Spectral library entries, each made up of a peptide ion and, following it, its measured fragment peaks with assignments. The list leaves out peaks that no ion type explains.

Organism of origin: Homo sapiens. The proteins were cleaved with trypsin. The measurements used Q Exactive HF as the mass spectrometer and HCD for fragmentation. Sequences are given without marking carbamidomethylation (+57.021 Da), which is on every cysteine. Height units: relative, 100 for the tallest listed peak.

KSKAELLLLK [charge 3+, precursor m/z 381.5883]
86.097|100.0 [Imm-L/I] 84.081|85.1 [Imm-K-NH3] 129.103|63.6 [y1-H2O] 147.113|38.0 [y1] 130.087|29.1 [y1-NH3] 375.913|18.5 [p-NH3+++] 373.282|18.2 [y3] 260.198|17.4 [y2] 227.175|11.5 [LL internal] 486.363|11.2 [y4]
507.829|8.9 [y9++] 799.520|8.7 [y7] 199.181|8.6 [LL-CO internal] 770.473|7.5 [b7] 753.445|6.8 [b7-NH3] 216.135|6.6 [b2] 640.369|6.5 [b6-NH3] 599.448|5.8 [y5] 377.230|5.4 [b7-NH3++] 320.687|4.5 [b6-NH3++]
657.380|4.2 [b6]
Confidence in the match: 98%